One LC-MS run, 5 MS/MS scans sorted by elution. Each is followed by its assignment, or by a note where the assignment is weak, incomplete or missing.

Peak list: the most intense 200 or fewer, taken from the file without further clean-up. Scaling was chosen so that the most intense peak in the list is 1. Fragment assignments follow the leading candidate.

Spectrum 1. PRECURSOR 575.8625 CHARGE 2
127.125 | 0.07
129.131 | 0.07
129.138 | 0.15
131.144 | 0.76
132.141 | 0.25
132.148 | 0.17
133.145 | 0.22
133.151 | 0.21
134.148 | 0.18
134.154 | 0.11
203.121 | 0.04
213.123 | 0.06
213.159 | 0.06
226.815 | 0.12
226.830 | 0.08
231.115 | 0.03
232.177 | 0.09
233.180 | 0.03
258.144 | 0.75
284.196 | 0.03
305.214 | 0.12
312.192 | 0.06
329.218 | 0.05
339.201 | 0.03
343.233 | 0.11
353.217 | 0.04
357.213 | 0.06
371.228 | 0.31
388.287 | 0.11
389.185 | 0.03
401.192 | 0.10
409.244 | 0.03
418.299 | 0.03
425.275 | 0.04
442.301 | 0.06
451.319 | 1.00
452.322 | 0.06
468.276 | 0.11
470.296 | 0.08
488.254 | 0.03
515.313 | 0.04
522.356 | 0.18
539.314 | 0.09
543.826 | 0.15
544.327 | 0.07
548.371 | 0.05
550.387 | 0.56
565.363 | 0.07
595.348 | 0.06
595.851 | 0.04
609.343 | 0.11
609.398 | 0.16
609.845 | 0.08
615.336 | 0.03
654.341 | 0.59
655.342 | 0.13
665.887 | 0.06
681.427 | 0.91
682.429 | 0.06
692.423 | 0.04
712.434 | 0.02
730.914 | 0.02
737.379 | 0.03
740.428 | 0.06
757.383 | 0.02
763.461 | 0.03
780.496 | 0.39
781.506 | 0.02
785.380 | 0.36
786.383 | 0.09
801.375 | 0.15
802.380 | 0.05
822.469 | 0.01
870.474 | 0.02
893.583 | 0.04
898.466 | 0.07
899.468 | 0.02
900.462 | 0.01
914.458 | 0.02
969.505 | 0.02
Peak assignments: 127.125 tag reporter | 129.131 tag reporter | 129.138 tag reporter | 131.144 tag reporter | 132.141 tag reporter | 132.148 tag reporter | 133.145 tag reporter | 133.151 tag reporter | 134.148 tag reporter | 134.154 tag reporter | 203.121 internal VM-CO | 213.159 internal LV | 231.115 internal VM | 258.144 b3 | 284.196 internal GLL | 305.214 cleaved tag | 343.233 a4 | 353.217 b4-H2O | 371.228 b4 | 442.301 a5 | 451.319 y1 | 452.322 y1 isotope | 470.296 b5 | 550.387 y2 | 681.427 y3 | 682.429 y3 isotope | 780.496 y4 | 781.506 y4 isotope | 893.583 y5
Match: SGLLVMVK[+304.2071] (confident, 99%)
Modifications: a TMTpro tag on K8; Molecular formula: C46[13C]7H96N10[15N]2O13S; Backbone bonds with an ion: 5 of 7

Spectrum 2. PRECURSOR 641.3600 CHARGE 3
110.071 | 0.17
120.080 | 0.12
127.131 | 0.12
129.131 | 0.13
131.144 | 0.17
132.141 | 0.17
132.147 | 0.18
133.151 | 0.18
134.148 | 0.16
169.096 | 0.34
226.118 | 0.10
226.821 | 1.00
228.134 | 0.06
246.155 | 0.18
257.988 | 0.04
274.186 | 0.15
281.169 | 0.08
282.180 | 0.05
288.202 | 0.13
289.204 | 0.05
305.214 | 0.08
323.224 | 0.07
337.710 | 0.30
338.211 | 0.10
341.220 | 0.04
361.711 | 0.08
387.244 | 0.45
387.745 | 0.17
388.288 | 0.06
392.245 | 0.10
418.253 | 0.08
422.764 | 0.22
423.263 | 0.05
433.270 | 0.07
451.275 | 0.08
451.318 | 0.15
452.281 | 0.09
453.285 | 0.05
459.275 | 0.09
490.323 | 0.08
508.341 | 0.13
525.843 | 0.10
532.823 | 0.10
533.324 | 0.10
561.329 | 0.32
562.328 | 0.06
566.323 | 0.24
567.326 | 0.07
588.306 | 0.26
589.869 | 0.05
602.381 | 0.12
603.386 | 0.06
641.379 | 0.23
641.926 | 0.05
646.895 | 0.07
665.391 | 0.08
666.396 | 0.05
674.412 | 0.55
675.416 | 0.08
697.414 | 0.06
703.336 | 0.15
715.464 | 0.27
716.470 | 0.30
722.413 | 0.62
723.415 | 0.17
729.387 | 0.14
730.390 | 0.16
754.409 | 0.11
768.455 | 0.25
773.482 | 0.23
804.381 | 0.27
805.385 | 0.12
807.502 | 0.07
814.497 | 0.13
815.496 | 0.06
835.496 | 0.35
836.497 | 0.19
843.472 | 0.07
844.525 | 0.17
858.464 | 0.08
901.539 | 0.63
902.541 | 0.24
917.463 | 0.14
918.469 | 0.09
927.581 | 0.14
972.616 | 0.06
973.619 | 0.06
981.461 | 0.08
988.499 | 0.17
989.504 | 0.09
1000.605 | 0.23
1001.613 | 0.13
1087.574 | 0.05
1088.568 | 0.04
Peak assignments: 120.080 imm(F) | 127.131 tag reporter | 129.131 tag reporter | 131.144 tag reporter | 132.141 tag reporter | 132.147 tag reporter | 133.151 tag reporter | 134.148 tag reporter | 246.155 y2 | 305.214 cleaved tag | 341.220 internal GLVA | 452.281 b1 | 453.285 b1 isotope | 566.323 b2 | 567.326 b2 isotope | 588.306 y5 | 665.391 b3 | 666.396 b3 isotope | 703.336 y6 | 722.413 b4 | 723.415 b4 isotope | 804.381 y7 | 805.385 y7 isotope | 807.502 a5 | 835.496 b5 | 836.497 b5 isotope | 917.463 y8 | 918.469 y8 isotope | 988.499 y9 | 989.504 y9 isotope | 1087.574 y10 | 1088.568 y10 isotope
Match: [+304.2071]-FNVGLVAITDVQN[+0.9840]AR (tentative, 60%); alternatively [+304.2071]-FNVGLVAITDVQ[+0.9840]NAR (tentative, 40%)

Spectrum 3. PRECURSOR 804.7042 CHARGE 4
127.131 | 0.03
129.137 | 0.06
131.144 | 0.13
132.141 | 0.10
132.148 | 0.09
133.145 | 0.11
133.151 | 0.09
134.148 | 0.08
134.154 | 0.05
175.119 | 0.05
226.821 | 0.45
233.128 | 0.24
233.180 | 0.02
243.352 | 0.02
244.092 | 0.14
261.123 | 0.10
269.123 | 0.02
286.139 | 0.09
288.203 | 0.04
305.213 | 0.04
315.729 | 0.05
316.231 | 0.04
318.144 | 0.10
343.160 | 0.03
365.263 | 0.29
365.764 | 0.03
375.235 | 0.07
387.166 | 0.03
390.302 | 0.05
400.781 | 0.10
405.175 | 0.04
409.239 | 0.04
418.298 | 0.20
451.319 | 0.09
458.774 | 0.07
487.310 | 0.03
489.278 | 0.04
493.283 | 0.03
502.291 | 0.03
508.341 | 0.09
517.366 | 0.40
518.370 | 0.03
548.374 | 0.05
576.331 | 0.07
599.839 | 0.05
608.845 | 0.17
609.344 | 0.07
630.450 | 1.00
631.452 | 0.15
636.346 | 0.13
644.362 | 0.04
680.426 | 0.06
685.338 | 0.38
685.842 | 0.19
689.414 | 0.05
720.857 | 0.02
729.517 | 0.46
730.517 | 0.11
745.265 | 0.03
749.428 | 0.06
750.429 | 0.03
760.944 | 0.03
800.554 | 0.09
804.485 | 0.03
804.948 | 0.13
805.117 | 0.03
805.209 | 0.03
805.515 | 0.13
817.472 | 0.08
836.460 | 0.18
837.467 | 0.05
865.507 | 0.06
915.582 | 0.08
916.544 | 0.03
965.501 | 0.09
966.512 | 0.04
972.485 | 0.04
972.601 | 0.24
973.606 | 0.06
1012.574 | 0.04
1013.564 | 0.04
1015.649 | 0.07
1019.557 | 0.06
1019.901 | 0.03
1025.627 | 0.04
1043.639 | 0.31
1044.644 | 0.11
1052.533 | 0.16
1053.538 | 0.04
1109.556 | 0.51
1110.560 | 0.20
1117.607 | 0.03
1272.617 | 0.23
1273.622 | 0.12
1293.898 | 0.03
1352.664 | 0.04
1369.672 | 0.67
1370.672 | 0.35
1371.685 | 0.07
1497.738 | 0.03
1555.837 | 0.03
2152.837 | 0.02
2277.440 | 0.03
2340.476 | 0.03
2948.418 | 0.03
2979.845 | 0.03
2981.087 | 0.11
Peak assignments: 127.131 tag reporter | 129.137 tag reporter | 131.144 tag reporter | 132.141 tag reporter | 132.148 tag reporter | 133.145 tag reporter | 133.151 tag reporter | 134.148 tag reporter | 134.154 tag reporter | 175.119 y1 | 305.213 cleaved tag | 576.331 b3 | 689.414 b4 | 817.472 b5 | 916.544 b6 | 1117.607 b8
Match: [+304.2071]-EAAIQVSNVAIFNAATGK[+304.2071]ADRVGFR isolated at M+2 (leaning, 80%); alternatively [+304.2071]-EAAIQVSNVAIFN[+0.9840]AATGK[+304.2071]ADRVGFR isolated at M+1 (doubtful, 10%)

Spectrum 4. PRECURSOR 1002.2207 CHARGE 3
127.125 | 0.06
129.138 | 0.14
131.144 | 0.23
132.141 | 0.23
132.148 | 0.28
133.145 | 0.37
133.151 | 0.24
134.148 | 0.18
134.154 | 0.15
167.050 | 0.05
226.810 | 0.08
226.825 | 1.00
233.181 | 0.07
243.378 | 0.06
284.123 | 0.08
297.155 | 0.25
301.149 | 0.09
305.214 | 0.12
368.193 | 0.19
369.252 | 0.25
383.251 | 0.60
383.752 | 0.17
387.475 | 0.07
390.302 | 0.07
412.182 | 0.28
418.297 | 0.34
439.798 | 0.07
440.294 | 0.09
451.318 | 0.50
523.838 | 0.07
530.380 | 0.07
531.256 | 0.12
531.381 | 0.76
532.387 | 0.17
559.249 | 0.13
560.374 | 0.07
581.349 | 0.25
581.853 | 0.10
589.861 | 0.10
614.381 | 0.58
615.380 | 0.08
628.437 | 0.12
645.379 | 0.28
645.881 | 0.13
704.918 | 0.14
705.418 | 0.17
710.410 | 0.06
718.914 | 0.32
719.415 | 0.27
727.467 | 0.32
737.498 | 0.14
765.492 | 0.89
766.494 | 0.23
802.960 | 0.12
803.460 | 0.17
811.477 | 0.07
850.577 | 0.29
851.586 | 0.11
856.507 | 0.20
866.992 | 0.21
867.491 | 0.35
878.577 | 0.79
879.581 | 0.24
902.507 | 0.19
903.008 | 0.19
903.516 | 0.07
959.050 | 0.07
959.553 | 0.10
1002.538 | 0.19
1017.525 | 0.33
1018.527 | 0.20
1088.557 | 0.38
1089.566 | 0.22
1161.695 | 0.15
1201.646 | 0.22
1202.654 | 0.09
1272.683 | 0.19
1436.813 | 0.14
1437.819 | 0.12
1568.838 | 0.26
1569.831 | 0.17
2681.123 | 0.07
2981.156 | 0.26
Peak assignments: no ion series assigned
Match: not identified

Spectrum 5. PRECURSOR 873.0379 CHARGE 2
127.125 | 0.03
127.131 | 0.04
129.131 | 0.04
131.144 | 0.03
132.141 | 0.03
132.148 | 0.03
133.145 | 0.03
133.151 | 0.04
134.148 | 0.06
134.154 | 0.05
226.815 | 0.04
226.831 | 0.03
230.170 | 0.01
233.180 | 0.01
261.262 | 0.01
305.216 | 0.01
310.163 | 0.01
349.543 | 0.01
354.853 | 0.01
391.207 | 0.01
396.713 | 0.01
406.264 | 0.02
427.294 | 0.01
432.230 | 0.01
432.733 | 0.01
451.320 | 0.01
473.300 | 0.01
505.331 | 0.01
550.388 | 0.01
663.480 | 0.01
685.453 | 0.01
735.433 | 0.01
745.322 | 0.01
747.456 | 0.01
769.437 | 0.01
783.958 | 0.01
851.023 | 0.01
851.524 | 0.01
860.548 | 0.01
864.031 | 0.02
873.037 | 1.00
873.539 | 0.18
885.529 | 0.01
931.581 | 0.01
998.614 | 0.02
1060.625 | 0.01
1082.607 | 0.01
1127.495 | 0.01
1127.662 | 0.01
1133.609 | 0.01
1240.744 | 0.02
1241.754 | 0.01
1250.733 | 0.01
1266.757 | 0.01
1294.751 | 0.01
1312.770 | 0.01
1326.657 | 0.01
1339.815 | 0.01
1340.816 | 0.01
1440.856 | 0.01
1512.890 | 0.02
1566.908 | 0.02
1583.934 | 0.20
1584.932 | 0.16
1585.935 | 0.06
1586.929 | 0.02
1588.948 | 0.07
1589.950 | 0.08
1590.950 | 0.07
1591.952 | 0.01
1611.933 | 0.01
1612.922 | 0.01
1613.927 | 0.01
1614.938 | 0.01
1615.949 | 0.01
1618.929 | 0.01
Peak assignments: 127.125 tag reporter | 127.131 tag reporter | 129.131 tag reporter | 131.144 tag reporter | 132.141 tag reporter | 132.148 tag reporter | 133.145 tag reporter | 133.151 tag reporter | 134.148 tag reporter | 134.154 tag reporter | 305.216 cleaved tag | 406.264 b1 | 451.320 y1 | 505.331 b2 | 550.388 y2 | 663.480 y3 | 747.456 b4 | 860.548 b5 | 864.031 precursor-H2O++ | 873.037 precursor++ | 873.539 precursor++ isotope | 885.529 y5 | 931.581 b6 | 998.614 y6 | 1082.607 b7 | 1127.662 y7 | 1240.744 y8 | 1241.754 y8 isotope | 1266.757 a9 | 1294.751 b9 | 1339.815 y9 | 1340.816 y9 isotope
Match: [+304.2071]-TVLEIAELVK[+304.2071], carrying a sodium ion in place of a proton (+21.982 Da) at an undetermined site (fairly confident, 90%)

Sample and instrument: The peptides come from proteins digested with trypsin. Recorded on Orbitrap Fusion Lumos.